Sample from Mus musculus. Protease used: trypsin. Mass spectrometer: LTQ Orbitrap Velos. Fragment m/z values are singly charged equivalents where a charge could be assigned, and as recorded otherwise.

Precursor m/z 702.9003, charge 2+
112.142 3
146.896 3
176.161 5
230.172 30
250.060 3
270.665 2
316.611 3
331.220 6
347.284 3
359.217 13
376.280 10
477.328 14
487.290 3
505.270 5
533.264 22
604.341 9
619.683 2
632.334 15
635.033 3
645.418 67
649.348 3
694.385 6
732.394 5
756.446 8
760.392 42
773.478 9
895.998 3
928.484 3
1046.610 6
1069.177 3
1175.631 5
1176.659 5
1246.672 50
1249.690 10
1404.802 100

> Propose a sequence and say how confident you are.
(+229.16)-EC(+71.04)VQPATK(+229.16)
ID confidence: 0.99
Not ruled out: none close

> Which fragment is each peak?
376.280 = y1, 477.328 = y2, 645.418 = y4, 773.478 = y5, 359.217 = b1, 533.264 = b2, 632.334 = b3, 760.392 = b4, 928.484 = b6, 756.446 = y5-17, 331.220 = a1, 505.270 = a2, 604.341 = a3, 732.394 = a4, 1404.802 = p, 230.172 = whole tag

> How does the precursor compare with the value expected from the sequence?
Calculated m/z 702.8997 implies an error of +0.9 ppm.

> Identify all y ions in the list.
y1, y2, y4 and y5.

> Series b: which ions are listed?
b1, b2, b3, b4 and b6.